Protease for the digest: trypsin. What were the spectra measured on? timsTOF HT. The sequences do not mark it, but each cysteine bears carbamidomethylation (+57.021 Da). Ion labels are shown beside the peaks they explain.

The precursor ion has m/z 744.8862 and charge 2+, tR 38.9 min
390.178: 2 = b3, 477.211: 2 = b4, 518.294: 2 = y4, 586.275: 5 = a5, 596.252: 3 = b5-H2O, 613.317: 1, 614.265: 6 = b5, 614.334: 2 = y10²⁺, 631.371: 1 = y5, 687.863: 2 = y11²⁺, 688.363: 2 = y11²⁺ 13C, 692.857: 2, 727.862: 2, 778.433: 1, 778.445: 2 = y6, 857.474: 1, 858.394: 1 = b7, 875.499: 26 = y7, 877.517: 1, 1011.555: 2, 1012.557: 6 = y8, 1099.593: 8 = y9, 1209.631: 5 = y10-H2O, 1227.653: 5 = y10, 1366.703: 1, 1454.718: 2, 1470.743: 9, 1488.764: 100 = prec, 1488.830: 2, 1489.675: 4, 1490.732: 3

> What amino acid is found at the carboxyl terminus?
Arginine, written R.

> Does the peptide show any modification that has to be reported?
No modification to report.

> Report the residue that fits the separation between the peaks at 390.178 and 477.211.
The gap amounts to 87.033; the matching residue is serine (S) at residue mass 87.032.

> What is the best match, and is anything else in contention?
- NFQSHPFLTLER (prob. 99%)

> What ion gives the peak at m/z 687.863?
m/z 687.863 is identified as y11²⁺, representing the last 11 residues (FQSHPFLTLER), charge 2+.